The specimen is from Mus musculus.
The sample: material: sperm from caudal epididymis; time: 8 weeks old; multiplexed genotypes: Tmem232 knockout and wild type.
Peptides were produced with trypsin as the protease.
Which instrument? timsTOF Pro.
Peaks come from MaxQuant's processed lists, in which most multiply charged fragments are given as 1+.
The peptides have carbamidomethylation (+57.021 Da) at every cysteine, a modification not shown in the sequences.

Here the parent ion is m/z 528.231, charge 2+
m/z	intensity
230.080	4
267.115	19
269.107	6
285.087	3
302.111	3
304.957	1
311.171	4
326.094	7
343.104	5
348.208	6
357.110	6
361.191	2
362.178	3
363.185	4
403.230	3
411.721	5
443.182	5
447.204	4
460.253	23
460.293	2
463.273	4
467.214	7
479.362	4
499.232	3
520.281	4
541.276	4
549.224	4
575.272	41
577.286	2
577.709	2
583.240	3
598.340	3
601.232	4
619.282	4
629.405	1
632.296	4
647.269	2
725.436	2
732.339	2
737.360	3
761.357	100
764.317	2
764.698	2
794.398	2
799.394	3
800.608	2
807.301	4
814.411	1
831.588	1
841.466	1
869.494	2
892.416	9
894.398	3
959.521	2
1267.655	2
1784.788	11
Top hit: YMWDVEGR (prob. 98%)
Theoretical neutral mass: 1054.4542 Da
Matched intensity: 53%
Protein: Ornithine aminotransferase, mitochondrial (Oat, P29758)
Position in protein: 69-76
Peptide ends: one end was not made by the enzyme
Order not fixed by the main ion series: V5-R8
Annotation:
267.12 → a2
302.11 → internal-WD
460.25 → y4
575.27 → y5
761.36 → y6
892.42 → y7